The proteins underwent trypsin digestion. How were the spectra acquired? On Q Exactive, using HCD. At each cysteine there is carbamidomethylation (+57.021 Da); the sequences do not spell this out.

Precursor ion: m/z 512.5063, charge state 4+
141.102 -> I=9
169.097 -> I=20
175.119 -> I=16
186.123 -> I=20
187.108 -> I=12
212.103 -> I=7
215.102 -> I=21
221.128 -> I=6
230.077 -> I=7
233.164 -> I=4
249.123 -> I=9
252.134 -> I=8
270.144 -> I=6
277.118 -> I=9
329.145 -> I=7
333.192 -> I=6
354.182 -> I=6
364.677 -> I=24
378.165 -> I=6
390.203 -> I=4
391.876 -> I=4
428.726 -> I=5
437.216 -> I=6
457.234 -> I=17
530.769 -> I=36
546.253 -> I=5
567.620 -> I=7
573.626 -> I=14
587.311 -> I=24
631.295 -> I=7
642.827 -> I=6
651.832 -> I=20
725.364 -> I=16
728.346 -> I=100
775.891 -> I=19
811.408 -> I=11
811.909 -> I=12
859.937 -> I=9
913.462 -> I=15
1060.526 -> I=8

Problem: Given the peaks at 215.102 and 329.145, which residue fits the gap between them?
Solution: Gap 114.043: asparagine (N), residue mass 114.043.

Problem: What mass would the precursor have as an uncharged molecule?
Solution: It is 2045.996 Da, since (m/z − 1.00728) × 4 gives that value.

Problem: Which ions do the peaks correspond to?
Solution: 175.12 -> y1 +R, 437.22 -> y3 +FD, 631.30 -> y5 +GH, 728.35 -> y6 +P, 364.68 -> y6++, 428.73 -> y7++ +K, 913.46 -> y8 +G, 457.23 -> y8++, 1060.53 -> y9 +F, 530.77 -> y9++, 354.18 -> y9+++, 587.31 -> y10++ +L, 391.88 -> y10+++, 651.83 -> y11++ +E, 725.36 -> y12++ +F, 775.89 -> y13++ +T, 811.41 -> y14++ +A, 859.94 -> y15++ +P, 573.63 -> y15+++, 215.10 -> b2 +VD, 329.15 -> b3 +N, 642.83 -> y11-H2O++, 187.11 -> a2, 141.10 -> int PA-CO, 169.10 -> int PA, 186.12 -> int GK, 212.10 -> int NP, 221.13 -> int TF-CO, 230.08 -> int DN, 249.12 -> int TF, 252.13 -> int PAT-H2O, 270.14 -> int PAT, 277.12 -> int FE, 333.19 -> int FGK, 378.17 -> int TFE, 390.20 -> int FEL, 546.25 -> int PATFE, 811.91 -> y14++ isotope

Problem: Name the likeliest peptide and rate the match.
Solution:
- VDNPATFELFGKPGHFDR (very strong)